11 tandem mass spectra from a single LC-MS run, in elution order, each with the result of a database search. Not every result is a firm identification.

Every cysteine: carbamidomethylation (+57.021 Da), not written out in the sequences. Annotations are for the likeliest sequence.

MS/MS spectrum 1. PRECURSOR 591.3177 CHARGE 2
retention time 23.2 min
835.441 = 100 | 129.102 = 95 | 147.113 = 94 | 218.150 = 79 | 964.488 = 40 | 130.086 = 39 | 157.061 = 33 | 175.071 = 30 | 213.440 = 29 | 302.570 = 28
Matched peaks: {"147.113": "y_1 +K", "218.150": "y_2 +A", "835.441": "b_7", "964.488": "b_8 +E", "129.102": "y_1-H2O", "130.086": "y_1-NH3"}
Rank 1: REHLAIDEAK (probable)
PTMs: none | Explained intensity: 79% | Measured neutral mass: 1180.621 Da

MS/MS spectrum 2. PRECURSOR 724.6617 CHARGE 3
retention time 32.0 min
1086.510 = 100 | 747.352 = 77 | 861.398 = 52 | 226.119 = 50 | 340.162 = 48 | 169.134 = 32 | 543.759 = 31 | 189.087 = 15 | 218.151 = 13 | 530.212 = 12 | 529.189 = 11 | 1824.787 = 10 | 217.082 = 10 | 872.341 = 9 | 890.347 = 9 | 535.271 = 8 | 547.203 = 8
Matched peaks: {"218.151": "y_2 +AK", "535.271": "y_5 +STE", "747.352": "y_7 +PD", "861.398": "y_8 +N", "1086.510": "y_10 +PQ", "543.759": "y_10^2", "217.082": "b_2 +SE", "547.203": "b_6", "890.347": "b_10", "529.189": "b_6-H2O", "872.341": "b_10-H2O", "189.087": "a_2", "226.119": "internal PQ", "340.162": "internal PQN", "530.212": "internal PDSTE"}
Rank 1: SEGSDAQASGPVPQNPDSTEAK (probable)
PTMs: none | Explained intensity: 91% | Measured neutral mass: 2170.963 Da

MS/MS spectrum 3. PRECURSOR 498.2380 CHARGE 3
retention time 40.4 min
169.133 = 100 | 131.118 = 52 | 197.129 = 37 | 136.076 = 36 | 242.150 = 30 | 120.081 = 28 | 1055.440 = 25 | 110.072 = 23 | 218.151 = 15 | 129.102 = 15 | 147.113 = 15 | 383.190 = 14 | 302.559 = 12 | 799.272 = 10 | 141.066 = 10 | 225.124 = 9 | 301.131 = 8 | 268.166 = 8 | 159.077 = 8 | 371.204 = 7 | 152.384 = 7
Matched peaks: {"147.113": "y_1 +K", "371.204": "y_3 +HS", "1055.440": "y_9", "242.150": "b_2 +LQ", "129.102": "y_1-H2O", "225.124": "b_2-NH3", "268.166": "internal PVA", "383.190": "internal PVAD", "110.072": "immonium H", "136.076": "immonium Y"}
Rank 1: LQPVADYGDYHSK (probable)
PTMs: none | Explained intensity: 39% | Measured neutral mass: 1491.692 Da

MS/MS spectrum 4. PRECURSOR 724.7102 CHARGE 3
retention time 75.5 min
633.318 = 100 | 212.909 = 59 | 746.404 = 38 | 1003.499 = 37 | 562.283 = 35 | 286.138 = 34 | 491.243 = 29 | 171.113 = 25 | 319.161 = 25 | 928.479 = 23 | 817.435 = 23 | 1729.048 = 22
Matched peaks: {"319.161": "y_3 +GDK", "491.243": "y_5 +TA", "562.283": "y_6 +A", "633.318": "y_7 +A", "746.404": "y_8 +L", "817.435": "y_9 +A", "1003.499": "y_11 +DA", "171.113": "b_2 +VA", "286.138": "b_3 +D"}
Rank 1: VADAAAAVKADSVDAALAATAGDK (probable)
PTMs: none | Explained intensity: 77% | Measured neutral mass: 2171.109 Da

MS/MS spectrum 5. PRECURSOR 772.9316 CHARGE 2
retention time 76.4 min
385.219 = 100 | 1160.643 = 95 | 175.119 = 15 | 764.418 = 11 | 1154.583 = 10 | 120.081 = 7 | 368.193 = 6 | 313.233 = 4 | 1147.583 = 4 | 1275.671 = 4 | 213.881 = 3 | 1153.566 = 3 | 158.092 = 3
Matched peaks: {"175.119": "y_1 +R", "1160.643": "y_11", "1275.671": "y_12 +D", "385.219": "b_3 +RLD", "158.092": "y_1-NH3", "368.193": "b_3-NH3", "764.418": "parent-NH3^2", "120.081": "immonium F"}
Rank 1: RLDPSSQFALIAAR (uncertain)
Measured neutral mass: 1543.849 Da

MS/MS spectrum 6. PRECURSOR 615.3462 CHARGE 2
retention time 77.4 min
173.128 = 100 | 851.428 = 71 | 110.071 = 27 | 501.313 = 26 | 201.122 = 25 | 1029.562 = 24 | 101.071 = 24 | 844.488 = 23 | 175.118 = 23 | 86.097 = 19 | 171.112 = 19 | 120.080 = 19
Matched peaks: {"175.118": "y_1 +R", "501.313": "y_5", "844.488": "y_8 +TLE", "1029.562": "y_10 +QG", "201.122": "b_2 +TV", "173.128": "a_2", "86.097": "immonium L/I", "101.071": "immonium Q"}
Rank 1: TVQGTLEAALAR (probable)
PTMs: none | Explained intensity: 66% | Measured neutral mass: 1228.678 Da

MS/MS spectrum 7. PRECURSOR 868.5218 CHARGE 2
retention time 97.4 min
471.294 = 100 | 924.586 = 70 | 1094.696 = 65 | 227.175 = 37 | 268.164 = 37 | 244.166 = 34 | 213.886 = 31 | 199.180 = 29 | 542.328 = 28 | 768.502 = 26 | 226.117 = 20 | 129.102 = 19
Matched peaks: {"471.294": "y_4", "542.328": "y_5 +A", "768.502": "y_7 +IL", "924.586": "y_9 +GV", "1094.696": "y_11 +GI", "227.175": "b_2 +LL", "129.102": "y_1-H2O", "199.180": "a_2", "226.117": "internal PQ"}
Rank 1: LLEGTQGIGVILAPQVK (probable)
PTMs: none | Explained intensity: 79% | Measured neutral mass: 1735.029 Da

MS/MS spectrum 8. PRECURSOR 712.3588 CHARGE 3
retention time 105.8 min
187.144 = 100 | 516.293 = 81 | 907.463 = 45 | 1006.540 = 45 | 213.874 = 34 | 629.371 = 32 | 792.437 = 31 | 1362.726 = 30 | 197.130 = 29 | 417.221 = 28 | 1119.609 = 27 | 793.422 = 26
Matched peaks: {"417.221": "y_3 +QNR", "516.293": "y_4 +V", "629.371": "y_5 +L", "792.437": "y_6 +Y", "907.463": "y_7 +D", "1006.540": "y_8 +V", "1119.609": "y_9 +L", "1362.726": "y_11 +DK", "197.130": "b_2-H2O", "187.144": "a_2"}
Rank 1: ITDEGDAADKLVDYLVQNR (probable)
PTMs: none | Explained intensity: 88% | Measured neutral mass: 2134.055 Da

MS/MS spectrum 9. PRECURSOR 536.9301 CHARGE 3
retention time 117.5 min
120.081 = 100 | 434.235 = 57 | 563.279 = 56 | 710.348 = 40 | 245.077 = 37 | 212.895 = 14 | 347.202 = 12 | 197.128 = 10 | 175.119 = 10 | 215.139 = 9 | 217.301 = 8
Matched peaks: {"175.119": "y_1 +R", "347.202": "y_3 +AT", "434.235": "y_4 +S", "563.279": "y_5 +E", "710.348": "y_6 +F", "215.139": "a_2", "245.077": "internal DE", "120.081": "immonium F"}
Rank 1: ELDEVAELFESATR (probable)
PTMs: none | Explained intensity: 91% | Measured neutral mass: 1607.768 Da

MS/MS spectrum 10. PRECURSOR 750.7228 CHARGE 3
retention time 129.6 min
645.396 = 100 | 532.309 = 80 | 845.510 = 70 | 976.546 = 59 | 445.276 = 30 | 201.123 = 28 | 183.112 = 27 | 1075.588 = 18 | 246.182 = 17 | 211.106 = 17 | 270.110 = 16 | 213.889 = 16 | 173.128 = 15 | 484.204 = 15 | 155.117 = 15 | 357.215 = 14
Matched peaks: {"246.182": "y_2 +VK", "445.276": "y_4 +AQ", "532.309": "y_5 +S", "645.396": "y_6 +I", "845.510": "y_8 +SI", "976.546": "y_9 +M", "357.215": "y_3-NH3", "211.106": "b_2-H2O", "484.204": "b_5-H2O", "201.123": "a_2"}
Rank 1: EVGDTTTLADTAVMSIISAQVK (probable)
PTMs: none | Explained intensity: 80% | Measured neutral mass: 2249.147 Da

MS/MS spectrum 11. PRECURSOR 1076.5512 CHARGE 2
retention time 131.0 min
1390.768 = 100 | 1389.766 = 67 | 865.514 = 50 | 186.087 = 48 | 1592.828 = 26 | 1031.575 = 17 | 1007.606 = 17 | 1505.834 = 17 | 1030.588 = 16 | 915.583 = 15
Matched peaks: {"1030.588": "y_9", "1389.766": "y_12 +PYV", "186.087": "b_2 +AN", "1390.768": "y_12 13C"}
Rank 1: ANLDFSDPYVDSLQSLLVR (uncertain)
Measured neutral mass: 2151.088 Da

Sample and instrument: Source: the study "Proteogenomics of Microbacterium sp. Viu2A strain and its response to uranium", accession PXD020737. organism=Microbacterium sp. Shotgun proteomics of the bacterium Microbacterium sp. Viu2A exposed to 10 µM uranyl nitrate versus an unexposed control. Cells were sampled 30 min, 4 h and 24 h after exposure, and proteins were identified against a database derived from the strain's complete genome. Enzyme used for proteolysis: trypsin. The mass spectrometer used for acquisition was Q Exactive HF.